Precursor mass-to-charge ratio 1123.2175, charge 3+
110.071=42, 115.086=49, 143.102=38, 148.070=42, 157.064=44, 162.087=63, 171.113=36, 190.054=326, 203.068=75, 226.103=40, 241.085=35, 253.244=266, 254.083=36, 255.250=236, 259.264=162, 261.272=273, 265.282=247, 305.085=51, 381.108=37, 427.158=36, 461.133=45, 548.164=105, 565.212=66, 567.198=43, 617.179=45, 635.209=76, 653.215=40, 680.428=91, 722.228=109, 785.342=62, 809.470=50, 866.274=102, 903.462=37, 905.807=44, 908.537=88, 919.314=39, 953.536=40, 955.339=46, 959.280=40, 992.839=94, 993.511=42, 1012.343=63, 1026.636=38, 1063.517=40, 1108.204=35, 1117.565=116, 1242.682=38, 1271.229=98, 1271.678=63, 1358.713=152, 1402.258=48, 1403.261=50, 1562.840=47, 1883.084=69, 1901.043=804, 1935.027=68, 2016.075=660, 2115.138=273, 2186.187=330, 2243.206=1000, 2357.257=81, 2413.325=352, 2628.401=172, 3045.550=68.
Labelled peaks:
110.071  H immonium
171.113  int. GL
190.054  b1
203.068  int. DS
305.085  b2
461.133  b4-H2O
548.164  b5-H2O
635.209  b6-H2O
653.215  b6
680.428  y3
722.228  b7-H2O
809.470  y4
866.274  b9-H2O
908.537  y5
955.339  b10
1012.343  b11
1242.682  y20 2+
1562.840  y10
1901.043  y13
2016.075  y14
2115.138  y15
2186.187  y16
2243.206  y17
2413.325  y19
2628.401  y22
3045.550  y27-H2O
Shortlist:
1. [Acetyl]-M[Oxidation]DSSSSSSGAGLGAVDPQLQHFIEVETQK[TMTpro] (secure, 99%)
Mods: acetylation on the N-terminus, oxidation on M1 and a TMTpro tag on K29
Chemical formula: C136[13C]7H228N36[15N]2O53S
Calculated mass: 3366.6210 Da
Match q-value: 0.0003
Species: Cricetulus griseus
Measured neutral mass: 3366.631 Da
Order taken from the database: S8-G9, P17-L19, Q20-E24, T27-K29

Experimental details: The biological material was derived from Cricetulus griseus. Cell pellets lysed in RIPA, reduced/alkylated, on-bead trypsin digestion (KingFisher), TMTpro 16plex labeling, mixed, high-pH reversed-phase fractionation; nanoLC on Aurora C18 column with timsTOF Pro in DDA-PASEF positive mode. Experimental condition: run type: fraction series; strain: CHO-K1 GS; material: cells; extract: tryptic peptides, high pH reversed-phase fraction; fraction: fraction 2. Protease for the digest: trypsin. Instrument for these spectra: timsTOF Pro.